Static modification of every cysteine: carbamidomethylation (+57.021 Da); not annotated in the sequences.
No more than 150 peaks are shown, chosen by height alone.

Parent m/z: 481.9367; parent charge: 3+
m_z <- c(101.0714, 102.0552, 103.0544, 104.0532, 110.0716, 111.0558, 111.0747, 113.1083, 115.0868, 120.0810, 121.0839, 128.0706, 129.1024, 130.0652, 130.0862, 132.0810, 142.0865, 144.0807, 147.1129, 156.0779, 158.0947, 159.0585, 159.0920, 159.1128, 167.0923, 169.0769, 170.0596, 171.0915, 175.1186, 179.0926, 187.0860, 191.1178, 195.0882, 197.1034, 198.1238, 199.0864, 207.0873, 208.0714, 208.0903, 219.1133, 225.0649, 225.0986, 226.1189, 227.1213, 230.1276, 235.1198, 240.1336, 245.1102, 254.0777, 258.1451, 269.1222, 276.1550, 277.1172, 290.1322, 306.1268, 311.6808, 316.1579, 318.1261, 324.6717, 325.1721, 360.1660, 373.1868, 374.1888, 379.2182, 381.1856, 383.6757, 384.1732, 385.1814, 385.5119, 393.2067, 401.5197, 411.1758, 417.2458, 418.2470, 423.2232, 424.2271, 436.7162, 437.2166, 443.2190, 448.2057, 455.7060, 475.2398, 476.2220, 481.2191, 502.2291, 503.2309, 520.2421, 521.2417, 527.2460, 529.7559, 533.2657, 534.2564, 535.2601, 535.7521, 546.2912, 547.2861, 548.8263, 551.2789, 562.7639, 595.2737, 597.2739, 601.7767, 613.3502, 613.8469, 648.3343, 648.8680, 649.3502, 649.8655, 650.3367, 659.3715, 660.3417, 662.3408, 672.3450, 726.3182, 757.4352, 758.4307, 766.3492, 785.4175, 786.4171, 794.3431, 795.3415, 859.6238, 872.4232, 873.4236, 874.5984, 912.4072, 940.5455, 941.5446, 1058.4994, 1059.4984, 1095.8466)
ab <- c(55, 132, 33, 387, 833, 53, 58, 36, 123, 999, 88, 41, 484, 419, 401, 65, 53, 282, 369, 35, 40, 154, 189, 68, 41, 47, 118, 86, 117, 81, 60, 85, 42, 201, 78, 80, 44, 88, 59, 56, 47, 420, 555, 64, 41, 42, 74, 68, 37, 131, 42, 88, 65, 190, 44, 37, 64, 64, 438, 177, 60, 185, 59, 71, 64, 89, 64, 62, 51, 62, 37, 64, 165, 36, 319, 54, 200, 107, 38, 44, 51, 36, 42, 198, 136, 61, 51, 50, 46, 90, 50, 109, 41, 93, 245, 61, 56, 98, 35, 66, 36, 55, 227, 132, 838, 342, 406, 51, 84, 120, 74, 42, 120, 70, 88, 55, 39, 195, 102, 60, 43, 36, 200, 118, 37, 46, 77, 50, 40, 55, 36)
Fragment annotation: 102.0552 E immonium, 120.0810 F immonium, 121.0839 F immonium isotope, 158.0947 y1-NH3, 175.1186 y1, 191.1178 a2, 219.1133 b2, 417.2458 y3, 418.2470 y3 isotope, 546.2912 y4, 548.8263 y9++, 613.3502 y10++, 613.8469 y10++ isotope, 648.8680 y11++, 659.3715 y5, 672.3450 b6, 940.5455 y8, 941.5446 y8 isotope
Top hit: FAERPALLELER
Confidence in the match: 98%
Modified residues: none
Formula: C65H106N18O19
Calculated mass: 1442.7882 Da
Precursor error: +0.1 ppm
Matched intensity: 19%
Order taken from the database: P5-A6, L10-E11

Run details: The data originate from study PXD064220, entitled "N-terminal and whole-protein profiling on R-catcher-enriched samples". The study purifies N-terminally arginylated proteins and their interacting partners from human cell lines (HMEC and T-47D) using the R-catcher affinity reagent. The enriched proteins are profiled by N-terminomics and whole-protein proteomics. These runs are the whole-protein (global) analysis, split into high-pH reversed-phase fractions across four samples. Conditions of this sample: organism: Homo sapiens; material: cell line lysate, R-catcher-enriched proteins; treatment: R-catcher pull-down (N-terminal arginylation binder); extract: whole-protein tryptic digest, high-pH RPLC fractionated; fraction: high-pH fraction 06. Protein cleavage by trypsin. The mass spectrometer used was Q Exactive, with HCD as the fragmentation method.